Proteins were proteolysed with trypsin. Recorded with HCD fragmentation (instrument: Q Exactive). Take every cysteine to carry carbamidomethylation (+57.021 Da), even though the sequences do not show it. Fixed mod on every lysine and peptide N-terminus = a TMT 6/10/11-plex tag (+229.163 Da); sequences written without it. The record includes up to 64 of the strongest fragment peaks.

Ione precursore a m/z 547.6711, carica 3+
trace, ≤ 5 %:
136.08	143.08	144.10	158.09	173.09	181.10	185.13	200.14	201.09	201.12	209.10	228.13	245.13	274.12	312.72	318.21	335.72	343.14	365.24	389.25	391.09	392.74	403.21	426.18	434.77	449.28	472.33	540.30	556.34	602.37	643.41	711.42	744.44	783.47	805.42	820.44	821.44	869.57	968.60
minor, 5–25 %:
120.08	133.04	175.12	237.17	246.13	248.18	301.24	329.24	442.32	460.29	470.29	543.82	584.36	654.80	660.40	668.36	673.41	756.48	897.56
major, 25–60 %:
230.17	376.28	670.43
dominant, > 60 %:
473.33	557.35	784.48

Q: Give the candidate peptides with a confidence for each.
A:
1) VLDINLAAEPK - firm, 99%

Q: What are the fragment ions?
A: {"b(5)+": 784.48, "y(2)+": 473.33, "b(3)+": 557.35, "whole tag": 230.17, "y(1)+": 376.28, "b(4)+": 670.43, "y(4)+": 673.41, "y(2)++": 237.17, "b(1)+": 329.24, "y(3)-H2O+": 584.36, "a(5)+": 756.48, "b(2)+": 442.32, "b(6)+": 897.56, "a(1)+": 301.24, "int AE": 201.09, "y(3)+": 602.37, "y(5)+": 744.44, "int IN": 228.13, "int AE-CO": 173.09, "int LA": 185.13, "int AA": 143.08, "b(7)+": 968.60, "a(6)+": 869.57, "int IN-CO": 200.14}

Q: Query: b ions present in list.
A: b1, b2, b3, b4, b5, b6 and b7.

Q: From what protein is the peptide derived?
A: Heterogeneous nuclear ribonucleoproteins C1/C2 (HNRNPC, P07910), residues 79 to 89.

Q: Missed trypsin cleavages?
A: No missed sites.

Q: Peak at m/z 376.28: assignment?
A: Ion y(1)+ is the peak at m/z 376.28: the last residue (K), charge 1+.